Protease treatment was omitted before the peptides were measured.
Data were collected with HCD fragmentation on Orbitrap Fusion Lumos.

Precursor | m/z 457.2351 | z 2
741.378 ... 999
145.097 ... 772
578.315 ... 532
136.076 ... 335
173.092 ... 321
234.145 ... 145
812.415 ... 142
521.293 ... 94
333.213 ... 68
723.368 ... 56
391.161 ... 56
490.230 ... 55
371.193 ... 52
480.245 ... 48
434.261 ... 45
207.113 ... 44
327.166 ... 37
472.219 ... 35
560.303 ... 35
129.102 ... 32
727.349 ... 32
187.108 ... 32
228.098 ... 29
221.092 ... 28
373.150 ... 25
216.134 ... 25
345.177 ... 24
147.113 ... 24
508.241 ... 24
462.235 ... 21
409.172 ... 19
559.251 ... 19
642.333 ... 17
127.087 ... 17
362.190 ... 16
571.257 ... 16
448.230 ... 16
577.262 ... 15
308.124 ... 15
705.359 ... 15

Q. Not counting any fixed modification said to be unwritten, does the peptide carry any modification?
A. No, none to report.

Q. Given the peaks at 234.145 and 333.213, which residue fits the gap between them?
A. Spacing 99.068 -> valine (V), residue mass 99.068.

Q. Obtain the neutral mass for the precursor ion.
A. 912.456 Da, the result of (m/z minus 1.00728) times 2.

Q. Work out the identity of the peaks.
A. 129.10 = y1-18 | 136.08 = Y immonium | 145.10 = a2 | 147.11 = y1 | 173.09 = b2 | 187.11 = internal-VS | 216.13 = y2-18 | 221.09 = internal-YG | 234.15 = y2 | 308.12 = internal-YGS | 333.21 = y3 | 345.18 = internal-GSTV | 362.19 = y7-18^2 | 371.19 = y7^2 | 409.17 = internal-YGST | 434.26 = y4 | 448.23 = precursor-18^2 | 521.29 = y5 | 560.30 = y6-18 | 578.32 = y6 | 723.37 = y7-18 | 741.38 = y7 | 812.42 = y8

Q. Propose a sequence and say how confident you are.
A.
1) TAYGSTVSK, probability 99%

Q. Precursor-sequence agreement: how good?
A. Calc. m/z 457.2349, error +0.4 ppm.